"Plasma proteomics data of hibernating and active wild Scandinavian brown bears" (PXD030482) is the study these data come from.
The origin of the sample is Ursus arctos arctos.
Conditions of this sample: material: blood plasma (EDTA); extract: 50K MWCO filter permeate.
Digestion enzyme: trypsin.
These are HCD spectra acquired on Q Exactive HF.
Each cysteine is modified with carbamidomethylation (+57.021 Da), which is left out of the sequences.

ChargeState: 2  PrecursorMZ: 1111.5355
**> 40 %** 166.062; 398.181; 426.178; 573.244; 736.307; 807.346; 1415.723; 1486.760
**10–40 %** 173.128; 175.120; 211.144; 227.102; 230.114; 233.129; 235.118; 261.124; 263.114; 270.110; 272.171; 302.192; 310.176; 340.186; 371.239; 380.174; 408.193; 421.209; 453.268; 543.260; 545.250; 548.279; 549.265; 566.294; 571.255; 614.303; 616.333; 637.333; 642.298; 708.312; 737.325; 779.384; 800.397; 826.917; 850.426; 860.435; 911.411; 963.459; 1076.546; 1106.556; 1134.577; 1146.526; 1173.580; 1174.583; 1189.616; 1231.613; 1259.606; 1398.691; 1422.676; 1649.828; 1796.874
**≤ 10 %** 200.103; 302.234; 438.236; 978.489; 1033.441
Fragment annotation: y2 at 310.176, y3 at 438.236, y4 at 566.294, y5 at 637.333, y6 at 800.397, y7 at 963.459, y8 at 1076.546, y9 at 1189.616, y11 at 1415.723, y12 at 1486.760, y13 at 1649.828, y14 at 1796.874, b1 at 166.062, b2 at 263.114, b3 at 426.178, b4 at 573.244, b5 at 736.307, b6 at 807.346, b8 at 1033.441, b9 at 1146.526, b10 at 1259.606, b11 at 1422.676, y3-17 at 421.209, y4-17 at 549.265, y11-17 at 1398.691, a2 at 235.118, a3 at 398.181, a4 at 545.250, a5 at 708.312, a10 at 1231.613, internal AQ at 200.103, internal PE at 227.102, internal PY-28 at 233.129, internal PY at 261.124, internal PEL at 340.186, internal PYF at 408.193, internal PELL at 453.268, internal PYFY at 571.255, internal PELLY at 616.333
First choice: [+27.9949]-HPYFYAPELLYYAQQYK - 90%
PTMs: formylation on the N-terminus | Theoretical neutral mass: 2221.0520 Da | Error: +2.0 ppm